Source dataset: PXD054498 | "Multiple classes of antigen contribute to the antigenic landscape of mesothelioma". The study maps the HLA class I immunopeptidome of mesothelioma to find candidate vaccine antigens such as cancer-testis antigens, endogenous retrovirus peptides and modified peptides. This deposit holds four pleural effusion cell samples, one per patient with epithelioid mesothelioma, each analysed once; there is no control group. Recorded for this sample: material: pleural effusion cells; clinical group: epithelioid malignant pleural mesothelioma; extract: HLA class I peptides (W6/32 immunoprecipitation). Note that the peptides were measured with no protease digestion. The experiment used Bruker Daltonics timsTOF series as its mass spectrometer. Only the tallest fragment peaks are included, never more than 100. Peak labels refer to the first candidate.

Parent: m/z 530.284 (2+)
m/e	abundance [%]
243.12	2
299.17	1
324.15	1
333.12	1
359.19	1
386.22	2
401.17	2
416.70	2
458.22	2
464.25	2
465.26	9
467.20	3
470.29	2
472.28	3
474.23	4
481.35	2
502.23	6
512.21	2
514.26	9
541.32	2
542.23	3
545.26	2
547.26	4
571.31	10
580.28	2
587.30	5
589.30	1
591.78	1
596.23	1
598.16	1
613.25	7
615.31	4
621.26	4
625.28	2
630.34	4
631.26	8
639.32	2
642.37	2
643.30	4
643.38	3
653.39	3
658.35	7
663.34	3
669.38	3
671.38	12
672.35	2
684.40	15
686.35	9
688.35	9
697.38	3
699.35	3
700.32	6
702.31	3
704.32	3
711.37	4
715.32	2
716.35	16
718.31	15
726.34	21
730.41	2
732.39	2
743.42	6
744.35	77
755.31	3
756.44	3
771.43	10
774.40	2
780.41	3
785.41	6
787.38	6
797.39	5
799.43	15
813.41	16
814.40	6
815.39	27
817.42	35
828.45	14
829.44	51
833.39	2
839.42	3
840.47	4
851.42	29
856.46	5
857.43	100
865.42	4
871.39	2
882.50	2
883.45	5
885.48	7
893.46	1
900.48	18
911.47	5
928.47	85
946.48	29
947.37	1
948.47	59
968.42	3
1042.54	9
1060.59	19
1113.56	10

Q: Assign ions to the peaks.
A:
  817.42 y7
  946.48 y8
  243.12 b2
  514.26 b4
  643.30 b5
  744.35 b6
  857.43 b7
  928.47 b8
  684.40 y6-H2O
  799.43 y7-H2O
  625.28 b5-H2O
  726.34 b6-H2O
  839.42 b7-H2O
  615.31 a5
  716.35 a6
  829.44 a7
  900.48 a8
  401.17 int. EDR

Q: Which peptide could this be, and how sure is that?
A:
- IEDRETLAL, 99%

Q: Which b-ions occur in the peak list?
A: b2, b4, b5, b6, b7 and b8.

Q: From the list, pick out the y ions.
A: y7 and y8.